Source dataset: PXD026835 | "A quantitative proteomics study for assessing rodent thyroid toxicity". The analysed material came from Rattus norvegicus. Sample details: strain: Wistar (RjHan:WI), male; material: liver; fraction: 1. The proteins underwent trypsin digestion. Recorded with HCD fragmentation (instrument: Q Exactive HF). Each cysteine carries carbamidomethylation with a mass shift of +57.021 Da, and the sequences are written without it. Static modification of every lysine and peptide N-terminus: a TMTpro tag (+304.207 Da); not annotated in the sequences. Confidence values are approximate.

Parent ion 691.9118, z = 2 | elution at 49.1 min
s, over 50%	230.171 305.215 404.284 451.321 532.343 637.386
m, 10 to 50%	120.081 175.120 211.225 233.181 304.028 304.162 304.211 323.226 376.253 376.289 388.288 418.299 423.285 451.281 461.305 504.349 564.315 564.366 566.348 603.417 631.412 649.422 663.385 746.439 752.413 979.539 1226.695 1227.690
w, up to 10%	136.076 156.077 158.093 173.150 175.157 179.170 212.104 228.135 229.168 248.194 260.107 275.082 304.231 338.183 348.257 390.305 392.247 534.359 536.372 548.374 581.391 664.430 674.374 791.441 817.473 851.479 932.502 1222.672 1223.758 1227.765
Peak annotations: 451.321 = y1, 566.348 = y2, 637.386 = y3, 752.413 = y4, 851.479 = y5, 979.539 = y7, 404.284 = b1, 461.305 = b2, 532.343 = b3, 631.412 = b4, 746.439 = b5, 817.473 = b6, 932.502 = b7, 376.289 = a1, 504.349 = a3, 603.417 = a4, 228.135 = int. GAV, 305.215 = whole tag
Putative peptide: VGAVN[Deamidated]ADK (very high, 99%)
Modifications: deamidation on N5
Formula: C48[13C]14H105N11[15N]4O19
Explained intensity: 53%
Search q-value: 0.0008
Protein match: Protein disulfide-isomerase A6 (Pdia6, Q63081)
Position in protein: 78-85
Species: Rattus norvegicus
Observed mass: 1381.809 Da
Order not fixed by the main ion series: none